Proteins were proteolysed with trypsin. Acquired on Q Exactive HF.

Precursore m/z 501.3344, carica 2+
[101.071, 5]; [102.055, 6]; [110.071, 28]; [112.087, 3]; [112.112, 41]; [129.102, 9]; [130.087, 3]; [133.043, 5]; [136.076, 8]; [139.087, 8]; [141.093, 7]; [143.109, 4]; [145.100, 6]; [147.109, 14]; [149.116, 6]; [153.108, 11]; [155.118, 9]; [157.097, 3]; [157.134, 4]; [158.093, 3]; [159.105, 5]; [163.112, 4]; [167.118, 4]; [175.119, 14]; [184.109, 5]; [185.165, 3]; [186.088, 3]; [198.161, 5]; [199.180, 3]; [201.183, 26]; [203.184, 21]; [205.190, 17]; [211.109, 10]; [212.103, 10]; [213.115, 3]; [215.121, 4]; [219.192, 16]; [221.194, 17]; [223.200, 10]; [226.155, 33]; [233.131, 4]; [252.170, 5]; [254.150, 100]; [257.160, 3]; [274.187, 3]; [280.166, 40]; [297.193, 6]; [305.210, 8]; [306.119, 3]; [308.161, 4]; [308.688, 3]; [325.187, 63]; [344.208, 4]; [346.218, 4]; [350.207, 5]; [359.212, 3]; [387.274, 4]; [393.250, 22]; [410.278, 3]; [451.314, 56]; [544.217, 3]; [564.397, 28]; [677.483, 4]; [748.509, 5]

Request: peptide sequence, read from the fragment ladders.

The neutral mass of the precursor (m/z 501.3344, 2+) is 1000.654 Da.

y series, C-terminal end first, starting from the mass of water plus a proton (19.018):
y1 451.314: +432.296 = K(+304.21)
y2 564.397: +113.083 = L/I
y3 677.483: +113.086 = L/I
y4 748.509: +71.026 = A
Last y ion to whole peptide (MH+): 253.15 = possibly P + R (order not shown)

b ladder as read from the N-terminus, with a proton (1.007) as the base:
b ion 157.097: +156.090 = possibly R, or G + V (order not shown)
b ion 254.150: +97.053 = P
b ion 325.187: +71.037 = A
From the end of the b ladder to the whole peptide (MH+, less water): 658.46 = a stretch that the mass alone does not identify

Result: (156.090 Da)PALLK(itraq8), incomplete where a mass is shown. Any L could be I.

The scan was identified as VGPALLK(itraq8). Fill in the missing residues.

156.090 = VG (calculated 156.090)
The peptide's calculated mass is 1000.659 Da.

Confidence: good, 90%
Fragment annotation:
451.314,y1
564.397,y2
677.483,y3
748.509,y4
157.097,b2
254.150,b3
325.187,b4
139.087,b2-H2O
129.102,a2
226.155,a3
297.193,a4
305.210,cleaved tag